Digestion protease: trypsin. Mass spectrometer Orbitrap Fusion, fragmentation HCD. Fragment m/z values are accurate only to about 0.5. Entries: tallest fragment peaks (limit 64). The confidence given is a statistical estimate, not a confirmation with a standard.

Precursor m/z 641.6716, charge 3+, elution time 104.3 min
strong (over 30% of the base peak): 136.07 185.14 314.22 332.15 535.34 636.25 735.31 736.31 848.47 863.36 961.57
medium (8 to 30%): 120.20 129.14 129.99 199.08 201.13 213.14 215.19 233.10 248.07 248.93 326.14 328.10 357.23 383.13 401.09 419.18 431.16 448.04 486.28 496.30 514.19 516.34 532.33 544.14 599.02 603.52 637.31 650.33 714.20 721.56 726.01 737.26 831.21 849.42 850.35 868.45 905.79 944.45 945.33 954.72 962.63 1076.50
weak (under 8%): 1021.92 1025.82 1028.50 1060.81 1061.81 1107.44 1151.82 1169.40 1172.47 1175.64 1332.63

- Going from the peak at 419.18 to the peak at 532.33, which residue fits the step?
  Peak-to-peak difference 113.15; matches leucine or isoleucine (L/I), residue mass 113.08.

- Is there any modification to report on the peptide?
  No modifications to list.

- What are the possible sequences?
    EMASISEDVIIVTSSLTK | secure

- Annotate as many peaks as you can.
  129.14 -> y1-H2O, 233.10 -> a2, 248.07 -> y2, 314.22 -> b3-H2O, 332.15 -> b3, 401.09 -> b4-H2O, 419.18 -> b4, 514.19 -> b5-H2O, 532.33 -> b5, 535.34 -> y5, 636.25 -> y6, 637.31 -> y6 M+1, 735.31 -> y7, 736.31 -> y7 M+1, 848.47 -> y8, 849.42 -> y8 M+1, 863.36 -> b8, 944.45 -> b9-H2O or y9-NH3, 961.57 -> y9, 1060.81 -> y10, 1175.64 -> y11

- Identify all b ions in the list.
  b3, b4, b5 and b8.

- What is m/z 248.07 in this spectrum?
  The ion at m/z 248.07 is y2, corresponding to the last 2 residues (TK), charge 1+.

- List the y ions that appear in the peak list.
  y2, y5, y6, y7, y8, y9, y10 and y11.